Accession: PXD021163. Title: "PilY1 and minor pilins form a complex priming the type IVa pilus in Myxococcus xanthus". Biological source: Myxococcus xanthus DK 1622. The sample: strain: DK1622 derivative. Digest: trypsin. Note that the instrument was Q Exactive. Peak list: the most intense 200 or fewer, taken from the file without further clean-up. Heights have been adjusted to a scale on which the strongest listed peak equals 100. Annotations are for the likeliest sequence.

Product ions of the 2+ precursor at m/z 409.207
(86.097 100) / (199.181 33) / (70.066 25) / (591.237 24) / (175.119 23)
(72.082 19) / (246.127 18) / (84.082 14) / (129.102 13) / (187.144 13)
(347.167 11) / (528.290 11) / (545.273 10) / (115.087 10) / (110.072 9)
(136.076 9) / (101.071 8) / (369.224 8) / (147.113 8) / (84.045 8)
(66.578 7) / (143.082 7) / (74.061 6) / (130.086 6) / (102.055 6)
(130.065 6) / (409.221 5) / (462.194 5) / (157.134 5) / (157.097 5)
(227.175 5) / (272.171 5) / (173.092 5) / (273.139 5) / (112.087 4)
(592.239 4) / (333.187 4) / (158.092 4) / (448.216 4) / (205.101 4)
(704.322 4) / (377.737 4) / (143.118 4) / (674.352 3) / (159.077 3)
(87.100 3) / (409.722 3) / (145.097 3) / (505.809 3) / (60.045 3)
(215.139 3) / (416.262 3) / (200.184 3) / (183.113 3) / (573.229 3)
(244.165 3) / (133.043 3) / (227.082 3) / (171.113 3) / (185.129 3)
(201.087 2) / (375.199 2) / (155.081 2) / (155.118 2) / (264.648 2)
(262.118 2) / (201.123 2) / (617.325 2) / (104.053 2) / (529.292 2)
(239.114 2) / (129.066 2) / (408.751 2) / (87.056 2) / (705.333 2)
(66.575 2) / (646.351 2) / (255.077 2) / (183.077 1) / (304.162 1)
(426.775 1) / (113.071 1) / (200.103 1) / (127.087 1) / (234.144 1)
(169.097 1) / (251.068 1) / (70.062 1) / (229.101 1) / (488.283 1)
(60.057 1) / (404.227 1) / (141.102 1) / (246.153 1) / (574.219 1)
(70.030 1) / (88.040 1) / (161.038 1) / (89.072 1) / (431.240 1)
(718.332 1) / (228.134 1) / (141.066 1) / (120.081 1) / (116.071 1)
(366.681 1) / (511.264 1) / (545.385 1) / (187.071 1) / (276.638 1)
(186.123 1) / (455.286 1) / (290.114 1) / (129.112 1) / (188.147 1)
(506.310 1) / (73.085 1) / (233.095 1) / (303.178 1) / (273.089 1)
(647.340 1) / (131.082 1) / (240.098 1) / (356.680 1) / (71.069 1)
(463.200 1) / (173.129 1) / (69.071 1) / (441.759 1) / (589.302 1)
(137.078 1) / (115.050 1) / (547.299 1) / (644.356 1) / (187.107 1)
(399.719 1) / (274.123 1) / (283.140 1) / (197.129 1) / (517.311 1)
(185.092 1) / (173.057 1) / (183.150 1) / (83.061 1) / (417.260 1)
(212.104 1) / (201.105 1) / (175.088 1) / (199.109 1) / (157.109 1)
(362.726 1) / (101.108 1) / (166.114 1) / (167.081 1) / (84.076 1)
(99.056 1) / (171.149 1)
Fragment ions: 175.119 (y1) | 347.167 (y3) | 462.194 (y4) | 591.237 (y5) | 704.322 (y6) | 227.175 (b2) | 157.109 (y1-H2O) | 158.092 (y1-NH3) | 573.229 (y5-H2O) | 199.181 (a2) | 84.045 (imm E-H2O) | 86.097 (imm L/I) | 88.040 (imm D) | 102.055 (imm E) | 112.087 (imm R-NH3) | 87.100 (imm L/I iso1) | 200.184 (a2 iso1) | 463.200 (y4 iso1) | 592.239 (y5 iso1)
Rank 1: LIEDGDR
Estimated confidence: 99%
Other contenders: none in contention
Calculated mass: 816.3977 Da; Explained intensity: 38%; Bond coverage: 5 of 6; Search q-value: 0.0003; From protein: tRNA-cytidine(32) 2-sulfurtransferase (ttcA, Q1CZQ8); Protein's organism: Myxococcus xanthus; Stretches of unproven order: G5-D6